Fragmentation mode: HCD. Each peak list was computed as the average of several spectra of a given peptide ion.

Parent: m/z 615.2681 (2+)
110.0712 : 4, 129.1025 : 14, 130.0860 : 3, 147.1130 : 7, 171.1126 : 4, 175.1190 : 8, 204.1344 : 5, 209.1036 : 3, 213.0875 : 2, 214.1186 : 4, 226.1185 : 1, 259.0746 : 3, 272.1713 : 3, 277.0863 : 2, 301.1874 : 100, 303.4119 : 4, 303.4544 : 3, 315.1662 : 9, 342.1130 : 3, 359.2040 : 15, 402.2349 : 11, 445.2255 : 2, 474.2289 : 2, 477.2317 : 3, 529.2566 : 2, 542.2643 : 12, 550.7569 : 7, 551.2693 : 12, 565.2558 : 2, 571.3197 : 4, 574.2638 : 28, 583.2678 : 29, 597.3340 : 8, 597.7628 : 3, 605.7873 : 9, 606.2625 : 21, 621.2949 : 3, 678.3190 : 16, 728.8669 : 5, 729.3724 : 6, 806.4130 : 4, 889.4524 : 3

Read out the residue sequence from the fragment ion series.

Converting the precursor at m/z 615.2681 (2+) to neutral mass gives 1228.522 Da.

y ions read from the C-terminal end; the starting point is water plus a proton (19.018):
y1 175.1190: +156.1012 = R
y2 272.1713: +97.0523 = P
y3 359.2040: +87.0327 = S
y4 474.2289: +115.0249 = D
y5 621.2949: +147.0660 = F
y6 678.3190: +57.0241 = G
y7 806.4130: +128.0940 = K
Between the last y ion and the whole peptide (MH+): 423.12 = a gap, left open

These steps get as far as (423.12 Da)KGFDSPR, leaving the gaps open.

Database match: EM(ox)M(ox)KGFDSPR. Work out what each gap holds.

EM(ox)M(ox) accounts for the 423.12 gap (calc. 423.113).
The peptide's calculated mass is 1228.522 Da.

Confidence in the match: 99%
Fragment matches:
175.1190  y1
272.1713  y2
359.2040  y3
474.2289  y4
621.2949  y5
678.3190  y6
806.4130  y7
477.2317  y8(2+)
550.7569  y9(2+)
277.0863  b2
889.4524  y8-CH4SO
445.2255  y8-CH4SO(2+)
213.0875  b2-CH4SO
259.0746  b2-H2O
583.2678  prec-CH4SO(2+)
606.2625  prec-H2O(2+)